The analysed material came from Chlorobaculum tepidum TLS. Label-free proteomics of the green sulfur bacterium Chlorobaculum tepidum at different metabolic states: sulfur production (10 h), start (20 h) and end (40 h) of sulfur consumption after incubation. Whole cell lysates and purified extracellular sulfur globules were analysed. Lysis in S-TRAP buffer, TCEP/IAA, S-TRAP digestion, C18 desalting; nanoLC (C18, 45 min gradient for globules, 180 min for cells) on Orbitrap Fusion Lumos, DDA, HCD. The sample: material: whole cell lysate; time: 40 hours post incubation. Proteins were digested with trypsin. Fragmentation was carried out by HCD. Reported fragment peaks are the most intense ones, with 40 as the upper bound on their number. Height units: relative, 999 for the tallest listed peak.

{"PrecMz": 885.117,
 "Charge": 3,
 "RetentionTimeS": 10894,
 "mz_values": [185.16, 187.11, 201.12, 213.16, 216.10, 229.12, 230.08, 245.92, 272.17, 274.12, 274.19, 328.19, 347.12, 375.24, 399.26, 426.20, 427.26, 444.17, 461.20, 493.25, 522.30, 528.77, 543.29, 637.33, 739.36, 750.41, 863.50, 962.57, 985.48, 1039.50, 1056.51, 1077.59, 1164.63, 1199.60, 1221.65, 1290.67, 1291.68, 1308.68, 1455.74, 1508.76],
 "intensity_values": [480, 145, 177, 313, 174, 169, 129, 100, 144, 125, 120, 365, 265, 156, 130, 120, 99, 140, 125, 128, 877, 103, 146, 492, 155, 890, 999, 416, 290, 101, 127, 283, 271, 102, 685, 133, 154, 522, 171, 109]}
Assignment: VLDVNDTIDAAAFSGSDVIIDFTVR (confidence 99%)
Calculated monoisotopic mass: 2652.3283 Da; Bonds covered: 17 of 24; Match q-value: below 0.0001; Source protein: 4-hydroxy-tetrahydrodipicolinate reductase (dapB, Q8KBD8); Location: 30-54; Observed mass: 2652.329 Da
Peak annotations:
ion	m/z
a2	185.16
internal TV	201.12
b2	213.16
internal LD	229.12
internal ND	230.08
y2	274.19
b3	328.19
internal SGSD	347.12
y3	375.24
a4	399.26
b4	427.26
internal DVND	444.17
y4	522.30
y5	637.33
b7-H2O	739.36
y6	750.41
y7	863.50
y8	962.57
b9	985.48
b10-NH3	1039.50
b10	1056.51
y9	1077.59
y10	1164.63
y11	1221.65
y12-H2O	1290.67
y12-H2O 13C	1291.68
y12	1308.68
y13	1455.74
y14-H2O	1508.76